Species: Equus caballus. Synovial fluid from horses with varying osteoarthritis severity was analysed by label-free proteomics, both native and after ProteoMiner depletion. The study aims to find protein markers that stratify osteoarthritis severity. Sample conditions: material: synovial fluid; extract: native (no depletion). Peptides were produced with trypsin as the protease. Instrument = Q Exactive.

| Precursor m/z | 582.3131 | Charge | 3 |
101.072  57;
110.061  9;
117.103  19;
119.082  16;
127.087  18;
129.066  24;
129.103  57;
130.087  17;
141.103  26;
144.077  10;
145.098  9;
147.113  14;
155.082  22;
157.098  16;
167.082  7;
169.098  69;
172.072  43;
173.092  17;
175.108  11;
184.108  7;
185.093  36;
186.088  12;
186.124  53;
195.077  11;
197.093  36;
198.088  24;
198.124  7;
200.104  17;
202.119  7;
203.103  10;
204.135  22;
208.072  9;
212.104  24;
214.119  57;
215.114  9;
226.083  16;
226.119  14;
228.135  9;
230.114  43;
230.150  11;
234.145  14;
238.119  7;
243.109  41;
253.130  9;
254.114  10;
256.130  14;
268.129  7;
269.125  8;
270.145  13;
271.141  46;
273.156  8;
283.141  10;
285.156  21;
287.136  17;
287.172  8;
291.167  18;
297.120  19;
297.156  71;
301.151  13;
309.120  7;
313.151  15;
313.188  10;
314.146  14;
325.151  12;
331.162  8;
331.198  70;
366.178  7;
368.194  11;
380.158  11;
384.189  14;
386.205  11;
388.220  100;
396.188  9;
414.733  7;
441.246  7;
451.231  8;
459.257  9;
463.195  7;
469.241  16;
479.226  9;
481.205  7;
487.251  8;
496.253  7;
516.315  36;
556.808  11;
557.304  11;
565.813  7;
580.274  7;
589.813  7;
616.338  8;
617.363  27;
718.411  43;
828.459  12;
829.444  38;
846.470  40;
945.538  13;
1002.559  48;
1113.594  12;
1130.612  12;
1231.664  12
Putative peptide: VNGAATTQGVQTTK(+57.02)PSK
Assignment confidence: 75%
Precursor neutral mass: 1743.917 Da
Interpreted peaks: internal TTK(+57.02) at 388.220, y3 at 331.198, Q immonium at 101.072, y1-H2O at 129.103, b2 at 214.119, a2 at 186.124, y9 at 1002.559, b3 at 271.141, y6 at 718.411, internal NGA at 243.109, y7 at 846.470, y7-NH3 at 829.444, b2-NH3 at 197.093, y4 at 516.315, y5 at 617.363, internal QGV at 285.156, y1-NH3 at 130.087, internal TQG at 287.136, internal GAA at 200.104, y3-H2O++ at 157.098, internal TTQ-H2O at 313.151, internal NGAA at 314.146, y1 at 147.113, y2 at 234.145, internal GAAT at 301.151, y8 at 945.538, y7-H2O at 828.459, y10 at 1130.612, y10-NH3 at 1113.594, b4-NH3 at 325.151, y11 at 1231.664, y10-NH3++ at 557.304, internal TQGV at 386.205, y10-H2O++ at 556.808, y3-H2O at 313.188, b3-NH3 at 254.114, b5-NH3 at 396.188, b3-H2O at 253.130, y11++ at 616.338, internal TQG-H2O at 269.125, internal TTQ at 331.162, b6-H2O at 496.253, y7-H2O++ at 414.733, y10++ at 565.813